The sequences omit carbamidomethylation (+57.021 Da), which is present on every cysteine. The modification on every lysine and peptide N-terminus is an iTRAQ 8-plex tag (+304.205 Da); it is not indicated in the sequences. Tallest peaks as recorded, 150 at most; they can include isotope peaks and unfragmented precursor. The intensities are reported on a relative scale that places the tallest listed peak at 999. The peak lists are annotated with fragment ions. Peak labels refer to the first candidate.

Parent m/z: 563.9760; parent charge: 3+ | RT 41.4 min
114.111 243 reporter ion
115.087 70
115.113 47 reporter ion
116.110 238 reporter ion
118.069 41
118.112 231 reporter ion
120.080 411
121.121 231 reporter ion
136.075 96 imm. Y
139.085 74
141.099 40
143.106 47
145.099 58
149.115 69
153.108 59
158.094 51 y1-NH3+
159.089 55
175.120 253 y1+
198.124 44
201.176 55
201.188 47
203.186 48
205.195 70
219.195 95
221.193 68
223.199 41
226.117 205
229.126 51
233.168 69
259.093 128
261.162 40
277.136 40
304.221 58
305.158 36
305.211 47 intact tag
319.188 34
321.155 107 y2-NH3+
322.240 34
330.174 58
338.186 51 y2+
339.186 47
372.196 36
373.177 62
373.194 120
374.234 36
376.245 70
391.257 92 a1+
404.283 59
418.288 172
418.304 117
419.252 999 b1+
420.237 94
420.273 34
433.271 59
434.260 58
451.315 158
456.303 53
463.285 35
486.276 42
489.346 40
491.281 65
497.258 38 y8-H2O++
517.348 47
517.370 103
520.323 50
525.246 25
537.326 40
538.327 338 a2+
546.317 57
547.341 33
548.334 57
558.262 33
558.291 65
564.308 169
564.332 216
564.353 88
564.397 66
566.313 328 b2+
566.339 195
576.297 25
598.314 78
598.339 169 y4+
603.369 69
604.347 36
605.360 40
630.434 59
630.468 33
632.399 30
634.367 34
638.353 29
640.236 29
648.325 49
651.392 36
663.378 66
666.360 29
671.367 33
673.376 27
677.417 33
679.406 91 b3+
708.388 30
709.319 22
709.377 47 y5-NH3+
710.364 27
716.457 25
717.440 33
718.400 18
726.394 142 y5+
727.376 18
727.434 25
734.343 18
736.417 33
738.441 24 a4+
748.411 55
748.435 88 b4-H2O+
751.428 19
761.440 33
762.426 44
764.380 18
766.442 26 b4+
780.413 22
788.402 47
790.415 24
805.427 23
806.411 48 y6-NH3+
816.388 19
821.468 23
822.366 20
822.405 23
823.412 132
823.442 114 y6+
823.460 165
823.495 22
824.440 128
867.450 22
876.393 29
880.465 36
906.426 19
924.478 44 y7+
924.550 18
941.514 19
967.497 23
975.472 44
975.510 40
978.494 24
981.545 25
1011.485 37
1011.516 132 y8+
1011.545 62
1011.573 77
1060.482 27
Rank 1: NFLSTPQFLYR, confident
Theoretical neutral mass: 1688.9193 Da
Mass error: -7.8 ppm
Intensity explained: 38%
Backbone bonds with an ion: 9 of 10
Source protein: Derlin (DERL1, A0ABI7Y1Y6)
Protein positions: 198-208
Observed mass: 1688.906 Da
Stretches of unproven order: F8-L9

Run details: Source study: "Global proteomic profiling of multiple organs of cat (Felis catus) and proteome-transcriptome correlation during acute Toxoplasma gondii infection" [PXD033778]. Sample species: Felis catus. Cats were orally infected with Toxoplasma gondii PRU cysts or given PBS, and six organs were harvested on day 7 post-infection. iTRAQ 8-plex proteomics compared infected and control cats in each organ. The protein sample was treated with trypsin for digestion. MS instrument: TripleTOF 5600.